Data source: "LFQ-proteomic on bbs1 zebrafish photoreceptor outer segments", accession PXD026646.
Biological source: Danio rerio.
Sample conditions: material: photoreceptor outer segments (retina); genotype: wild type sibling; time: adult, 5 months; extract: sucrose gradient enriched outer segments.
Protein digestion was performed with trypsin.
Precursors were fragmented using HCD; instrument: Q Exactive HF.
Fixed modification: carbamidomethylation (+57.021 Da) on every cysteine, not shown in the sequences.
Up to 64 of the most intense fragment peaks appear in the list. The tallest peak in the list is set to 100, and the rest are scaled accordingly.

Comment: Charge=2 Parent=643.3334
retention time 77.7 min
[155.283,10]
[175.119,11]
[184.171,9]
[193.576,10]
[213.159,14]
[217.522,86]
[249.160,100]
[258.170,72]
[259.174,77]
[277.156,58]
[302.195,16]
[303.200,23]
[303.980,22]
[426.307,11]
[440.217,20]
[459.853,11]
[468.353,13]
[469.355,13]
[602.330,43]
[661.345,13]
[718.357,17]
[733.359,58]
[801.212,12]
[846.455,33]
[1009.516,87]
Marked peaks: 175.119 [y1] | 249.160 [a2] | 277.156 [b2] | 440.217 [b3] | 602.330 [y5] | 733.359 [y6] | 846.455 [y7] | 1009.516 [y8]
First choice: YIYLMGIQER
Estimated confidence: firm, 99%
Modifications: none
Intensity explained: 49%
Bond coverage: 5 of 9
Source protein: NAD-dependent malic enzyme, mitochondrial isoform X1 (me2, A0AC58JIG3)
Protein positions: 82-91
Order not fixed by the main ion series: Y1-I2, G6-E9